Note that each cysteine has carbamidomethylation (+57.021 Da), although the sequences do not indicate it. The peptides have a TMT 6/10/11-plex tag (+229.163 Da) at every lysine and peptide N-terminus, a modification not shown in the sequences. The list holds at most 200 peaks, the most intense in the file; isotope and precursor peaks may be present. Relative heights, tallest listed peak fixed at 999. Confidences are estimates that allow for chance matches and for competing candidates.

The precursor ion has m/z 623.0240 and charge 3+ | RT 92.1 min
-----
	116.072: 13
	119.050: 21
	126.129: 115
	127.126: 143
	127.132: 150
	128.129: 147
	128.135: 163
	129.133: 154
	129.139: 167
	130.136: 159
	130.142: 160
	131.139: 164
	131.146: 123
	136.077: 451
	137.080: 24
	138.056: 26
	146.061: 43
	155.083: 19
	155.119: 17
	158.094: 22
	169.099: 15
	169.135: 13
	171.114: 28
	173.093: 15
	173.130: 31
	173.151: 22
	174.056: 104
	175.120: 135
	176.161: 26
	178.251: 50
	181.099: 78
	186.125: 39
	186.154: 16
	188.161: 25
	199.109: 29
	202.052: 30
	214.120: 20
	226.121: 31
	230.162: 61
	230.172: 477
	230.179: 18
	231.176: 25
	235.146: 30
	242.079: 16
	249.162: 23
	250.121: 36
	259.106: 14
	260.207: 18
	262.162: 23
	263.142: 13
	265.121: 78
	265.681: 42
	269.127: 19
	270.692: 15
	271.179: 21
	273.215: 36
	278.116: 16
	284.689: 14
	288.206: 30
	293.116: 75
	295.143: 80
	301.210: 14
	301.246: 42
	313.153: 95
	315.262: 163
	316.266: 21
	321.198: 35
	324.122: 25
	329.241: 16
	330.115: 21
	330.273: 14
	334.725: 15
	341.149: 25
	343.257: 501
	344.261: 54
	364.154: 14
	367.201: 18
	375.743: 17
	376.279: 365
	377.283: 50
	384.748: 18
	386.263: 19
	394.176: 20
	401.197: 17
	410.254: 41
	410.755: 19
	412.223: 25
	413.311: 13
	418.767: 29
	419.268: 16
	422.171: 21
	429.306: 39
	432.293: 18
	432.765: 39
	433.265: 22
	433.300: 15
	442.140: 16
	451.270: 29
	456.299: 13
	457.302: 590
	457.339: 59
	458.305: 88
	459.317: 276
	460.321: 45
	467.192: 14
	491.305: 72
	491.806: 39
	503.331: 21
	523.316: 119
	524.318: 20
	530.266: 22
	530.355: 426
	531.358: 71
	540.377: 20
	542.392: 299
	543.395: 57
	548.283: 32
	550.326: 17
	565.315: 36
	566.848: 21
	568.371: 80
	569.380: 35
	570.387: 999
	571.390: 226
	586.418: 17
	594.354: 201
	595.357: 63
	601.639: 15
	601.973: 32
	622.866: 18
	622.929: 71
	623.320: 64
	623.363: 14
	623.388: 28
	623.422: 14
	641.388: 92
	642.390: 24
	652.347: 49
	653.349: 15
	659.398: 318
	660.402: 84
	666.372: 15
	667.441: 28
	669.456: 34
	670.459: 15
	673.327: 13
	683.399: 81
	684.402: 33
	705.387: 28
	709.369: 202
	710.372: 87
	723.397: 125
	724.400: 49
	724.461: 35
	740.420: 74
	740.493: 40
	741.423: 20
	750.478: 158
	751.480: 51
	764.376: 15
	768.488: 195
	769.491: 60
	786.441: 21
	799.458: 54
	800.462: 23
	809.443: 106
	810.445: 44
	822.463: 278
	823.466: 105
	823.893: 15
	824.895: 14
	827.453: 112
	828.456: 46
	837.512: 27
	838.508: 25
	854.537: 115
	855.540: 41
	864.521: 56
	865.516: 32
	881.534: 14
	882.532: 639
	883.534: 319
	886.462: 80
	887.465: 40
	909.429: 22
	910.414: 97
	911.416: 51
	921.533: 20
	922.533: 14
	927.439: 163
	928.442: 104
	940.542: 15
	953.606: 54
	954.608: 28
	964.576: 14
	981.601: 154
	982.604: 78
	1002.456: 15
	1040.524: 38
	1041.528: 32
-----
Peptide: INLPTNVYEAM(+15.99)K (secure)
Modified residues: oxidation on M11 | Elemental formula: C78[13C]8H141N17[15N]2O24S | Cleavages seen: 11 of 11 | Protein: tRNA 2-selenouridine synthase (Dhaf_3130, B8G092) | Protein positions: 222-233 | Measured neutral mass: 1866.050 Da
Identified fragments: 570.387: b3 | 882.532: b6 | 457.302: b2 | 343.257: b1 | 230.172: intact tag | 136.077: imm(Y) | 530.355: y3-CH4SO | 376.279: y1 | 883.534: b6 M+1 | 659.398: y4-CH4SO | 542.392: a3 | 822.463: y5-CH4SO | 459.317: y2-CH4SO | 571.390: b3 M+1 | 594.354: y3 | 768.488: b5 | 129.139: tag reporter | 131.139: tag reporter | 315.262: a1 | 128.135: tag reporter | 130.142: tag reporter | 130.136: tag reporter | 750.478: b5-H2O | 981.601: b7 | 129.133: tag reporter | 127.132: tag reporter | 128.129: tag reporter | 127.126: tag reporter | 723.397: y4 | 131.146: tag reporter | 523.316: y2 | 854.537: a6 | 126.129: tag reporter | 823.466: y5-CH4SO M+1 | 313.153: internal-PTN | 458.305: b2 M+1 | 660.402: y4-CH4SO M+1 | 295.143: internal-PTN-H2O | 886.462: y5 | 265.121: internal-YE-CO | 181.099: internal-PT-H2O | 982.604: b7 M+1 | 293.116: internal-YE | 531.358: y3-CH4SO M+1 | 595.357: y3 M+1 | 230.162: y2-CH4SO^2+ | 769.491: b5 M+1 | 543.395: a3 M+1 | 864.521: b6-H2O | 344.261: b1 M+1 | 953.606: a7 | 751.480: b5-H2O M+1 | 377.283: y1 M+1 | 724.400: y4 M+1 | 460.321: y2-CH4SO M+1 | 855.540: a6 M+1 | 740.493: a5 | 887.465: y5 M+1 | 429.306: a2 | 186.125: internal-NV-CO | 235.146: internal-VY-CO | 199.109: internal-PT | 705.387: y4-H2O | 171.114: internal-PT-CO | 954.608: a7 M+1 | 667.441: b4 | 231.176: intact tag M+1 | 412.223: internal-PTNV | 137.080: imm(Y) M+1 | 262.162: y2^2+ | 316.266: a1 M+1 | 921.533: y6-CH4SO | 524.318: y2 M+1 | 214.120: internal-NV | 364.154: internal-YEA | 964.576: b7-NH3 | 922.533: y6-CH4SO M+1 | 263.142: internal-VY

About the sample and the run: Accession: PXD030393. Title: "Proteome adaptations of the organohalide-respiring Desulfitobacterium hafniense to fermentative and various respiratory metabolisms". Organism: Desulfitobacterium hafniense DCB-2. The sample: strain: DCB-2; material: cells; extract: OFF-Gel peptide fraction; fraction: 07. Peptides were produced with trypsin as the protease. Instrument and fragmentation method: Orbitrap Fusion Lumos, HCD.